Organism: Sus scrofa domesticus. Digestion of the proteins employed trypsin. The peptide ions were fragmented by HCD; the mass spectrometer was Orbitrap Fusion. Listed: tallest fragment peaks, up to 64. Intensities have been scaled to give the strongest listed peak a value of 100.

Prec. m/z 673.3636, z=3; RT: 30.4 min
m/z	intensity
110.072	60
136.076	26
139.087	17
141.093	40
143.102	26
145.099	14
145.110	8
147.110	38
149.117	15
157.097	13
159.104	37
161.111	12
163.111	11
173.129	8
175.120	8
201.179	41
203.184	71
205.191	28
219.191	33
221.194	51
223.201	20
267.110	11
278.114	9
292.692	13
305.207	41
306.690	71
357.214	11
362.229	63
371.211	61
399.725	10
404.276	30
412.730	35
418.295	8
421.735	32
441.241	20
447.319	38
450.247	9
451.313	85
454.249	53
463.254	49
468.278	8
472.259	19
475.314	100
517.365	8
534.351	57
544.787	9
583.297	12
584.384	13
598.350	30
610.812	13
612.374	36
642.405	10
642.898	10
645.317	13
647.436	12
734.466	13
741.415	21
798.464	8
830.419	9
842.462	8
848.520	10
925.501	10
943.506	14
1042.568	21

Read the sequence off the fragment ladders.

Neutral mass 2017.069 Da (precursor m/z 673.3636, 3+).

Starting from water plus a proton (19.018), the y series reads from the C-terminus:
y1 451.313: +432.295 = K(+304.21)
y2 598.350: +147.037 = M(+15.99)
y4 798.464: +200.114 = tentatively L/I + S, or T + V, order unknown
From the last y ion to the whole peptide (MH+): 1219.61 = a gap, left open

b ladder from the N-terminus, baseline proton = 1.007:
b1 362.229: +361.222 = G with the terminal +304.21
b2 475.314: +113.085 = L/I
b3 612.374: +137.060 = H
b4 741.415: +129.041 = E
b5 842.462: +101.047 = T
b6 943.506: +101.044 = T

Across the two ladders, b 943.506 to the complement of y 798.464: 277.11 = tentatively N + Y, order unknown

Together the steps give (+304.21)-GLHETT[277.11 Da][200.114 Da]M(+15.99)K(+304.21), with each open stretch written as its mass. L = Leu or Ile.

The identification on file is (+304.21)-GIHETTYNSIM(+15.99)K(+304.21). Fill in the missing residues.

Gap 277.11 -> YN (277.106)
Gap 200.114 -> SI (200.116)
Its calculated mass is 2017.076 Da, and the precursor gives 2017.069.

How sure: very strong
Labelled peaks: {"b(2)": 475.31, "y(1)": 451.31, "b(3)²⁺": 306.69, "b(1)": 362.23, "b(4)²⁺": 371.21, "immonium H": 110.07, "y(2)-CH4SO": 534.35, "b(6)-H2O²⁺": 463.25, "a(2)": 447.32, "b(3)": 612.37, "b(5)-H2O²⁺": 412.73, "b(5)²⁺": 421.74, "y(2)": 598.35, "immonium Y": 136.08, "b(4)": 741.42, "b(6)²⁺": 472.26, "b(6)": 943.51, "y(4)-CH4SO": 734.47, "a(3)": 584.38, "b(9)-H2O²⁺": 645.32, "b(8)²⁺": 610.81, "y(3)-CH4SO": 647.44, "b(6)-H2O": 925.50, "b(7)-H2O²⁺": 544.79, "int(YN)": 278.11, "y(4)": 798.46, "b(5)": 842.46}